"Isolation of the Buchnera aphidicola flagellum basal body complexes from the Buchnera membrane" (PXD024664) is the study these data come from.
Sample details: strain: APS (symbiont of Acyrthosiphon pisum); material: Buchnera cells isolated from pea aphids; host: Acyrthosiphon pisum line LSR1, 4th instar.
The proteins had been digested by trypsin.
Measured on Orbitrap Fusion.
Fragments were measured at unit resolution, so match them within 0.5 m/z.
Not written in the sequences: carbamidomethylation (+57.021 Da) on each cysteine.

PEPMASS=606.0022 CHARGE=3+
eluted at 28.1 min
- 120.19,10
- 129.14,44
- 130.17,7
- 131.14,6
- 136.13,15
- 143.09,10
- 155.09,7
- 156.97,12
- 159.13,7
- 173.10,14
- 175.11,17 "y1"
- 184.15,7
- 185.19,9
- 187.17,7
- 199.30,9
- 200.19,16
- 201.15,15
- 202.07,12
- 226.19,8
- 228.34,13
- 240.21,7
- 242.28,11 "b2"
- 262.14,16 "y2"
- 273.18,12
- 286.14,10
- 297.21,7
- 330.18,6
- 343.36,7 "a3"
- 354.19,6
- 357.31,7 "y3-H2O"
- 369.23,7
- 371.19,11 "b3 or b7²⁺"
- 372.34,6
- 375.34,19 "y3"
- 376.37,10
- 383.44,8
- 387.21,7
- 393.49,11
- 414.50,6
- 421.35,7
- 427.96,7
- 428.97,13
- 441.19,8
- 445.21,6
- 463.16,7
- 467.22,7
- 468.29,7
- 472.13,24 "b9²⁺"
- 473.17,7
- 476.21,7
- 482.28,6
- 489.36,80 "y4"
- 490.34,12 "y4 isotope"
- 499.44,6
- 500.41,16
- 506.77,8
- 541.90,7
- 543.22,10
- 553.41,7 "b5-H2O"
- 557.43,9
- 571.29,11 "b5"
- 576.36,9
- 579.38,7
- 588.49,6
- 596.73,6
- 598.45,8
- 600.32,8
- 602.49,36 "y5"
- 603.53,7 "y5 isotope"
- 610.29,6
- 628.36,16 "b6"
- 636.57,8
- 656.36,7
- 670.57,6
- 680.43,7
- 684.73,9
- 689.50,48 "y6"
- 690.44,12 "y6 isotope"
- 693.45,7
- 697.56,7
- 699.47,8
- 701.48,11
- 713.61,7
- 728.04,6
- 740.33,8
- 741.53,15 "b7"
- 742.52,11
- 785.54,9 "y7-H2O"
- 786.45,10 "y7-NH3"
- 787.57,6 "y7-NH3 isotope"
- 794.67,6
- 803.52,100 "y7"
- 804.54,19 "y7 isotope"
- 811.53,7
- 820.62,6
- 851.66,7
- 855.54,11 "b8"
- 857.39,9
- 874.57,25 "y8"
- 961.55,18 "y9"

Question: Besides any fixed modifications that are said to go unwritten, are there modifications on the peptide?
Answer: Nope.

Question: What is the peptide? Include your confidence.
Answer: LKESIGLNSANSINISR 99%

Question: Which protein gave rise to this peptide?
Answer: Threonine synthase (thrC, P57289), residues 204 to 220.

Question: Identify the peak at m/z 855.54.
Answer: The ion b8 gives the peak at m/z 855.54; it corresponds to the first 8 residues (LKESIGLN), charge 1+.

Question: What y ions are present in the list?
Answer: y1, y2, y3, y4, y5, y6, y7, y8 and y9.

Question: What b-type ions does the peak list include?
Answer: b2, b5, b6, b7, b8 and b9.